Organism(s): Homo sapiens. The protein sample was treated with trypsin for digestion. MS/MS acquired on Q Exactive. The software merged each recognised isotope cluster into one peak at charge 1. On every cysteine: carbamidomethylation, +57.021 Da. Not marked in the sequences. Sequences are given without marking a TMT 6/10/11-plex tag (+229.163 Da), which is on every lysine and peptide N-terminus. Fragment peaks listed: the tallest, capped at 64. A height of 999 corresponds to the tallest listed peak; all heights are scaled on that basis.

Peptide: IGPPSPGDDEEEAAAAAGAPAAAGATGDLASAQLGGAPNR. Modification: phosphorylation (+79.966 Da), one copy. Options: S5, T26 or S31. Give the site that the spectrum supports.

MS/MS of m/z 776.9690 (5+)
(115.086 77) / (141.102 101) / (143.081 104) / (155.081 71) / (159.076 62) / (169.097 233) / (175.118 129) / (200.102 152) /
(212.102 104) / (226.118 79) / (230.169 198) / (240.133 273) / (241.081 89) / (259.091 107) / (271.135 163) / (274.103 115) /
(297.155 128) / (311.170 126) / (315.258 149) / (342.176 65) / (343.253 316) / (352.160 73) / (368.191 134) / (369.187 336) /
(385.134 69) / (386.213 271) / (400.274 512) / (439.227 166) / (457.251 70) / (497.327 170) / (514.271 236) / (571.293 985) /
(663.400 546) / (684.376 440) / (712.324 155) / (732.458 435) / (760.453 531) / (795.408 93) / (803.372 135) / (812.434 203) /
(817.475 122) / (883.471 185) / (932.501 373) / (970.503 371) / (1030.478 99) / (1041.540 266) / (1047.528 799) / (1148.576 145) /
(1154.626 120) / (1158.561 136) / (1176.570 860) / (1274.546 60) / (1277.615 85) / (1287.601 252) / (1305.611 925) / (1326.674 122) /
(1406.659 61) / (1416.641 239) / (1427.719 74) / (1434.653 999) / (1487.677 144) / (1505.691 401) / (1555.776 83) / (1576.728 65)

Supporting ion data: b8 at 1030.478, y15 at 1427.719 and y17 at 1555.776. Fit: S5, not T26. Looking at y10 at 970.503, y11 at 1041.540 and y14 at 1326.674, the match is with S5, not with S31. IGPPS[+79.9663]PGDDEEEAAAAAGAPAAAGATGDLASAQLGGAPNR, with S5 as the site.

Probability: 0.99
Ions assigned: {"115.086": "internal AA-CO", "141.102": "internal AP-CO", "143.081": "internal AA", "155.081": "internal GP", "159.076": "internal TG", "169.097": "internal AP", "175.118": "y1", "200.102": "internal AQ", "212.102": "internal PN", "226.118": "internal GAP", "230.169": "tag ion", "240.133": "internal APA", "241.081": "internal EE-H2O", "259.091": "internal EE", "274.103": "internal TGD", "297.155": "internal AGAP", "311.170": "internal APAA", "315.258": "a1", "343.253": "b1", "368.191": "internal PAAAG", "369.187": "y3-NH3", "385.134": "internal PGDD", "386.213": "y3", "400.274": "b2", "439.227": "internal PAAAGA", "457.251": "y4", "497.327": "b3", "514.271": "y5", "571.293": "y6", "663.400": "b5-H3PO4", "684.376": "y7", "760.453": "b6-H3PO4", "795.408": "y8-NH3", "812.434": "y8", "817.475": "b7-H3PO4", "883.471": "y9", "932.501": "b8-H3PO4", "970.503": "y10", "1030.478": "b8", "1041.540": "y11", "1047.528": "b9-H3PO4", "1154.626": "y12", "1176.570": "b10-H3PO4", "1274.546": "b10", "1305.611": "b11-H3PO4", "1326.674": "y14", "1427.719": "y15", "1434.653": "b12-H3PO4", "1505.691": "b13-H3PO4", "1555.776": "y17", "1576.728": "b14-H3PO4"}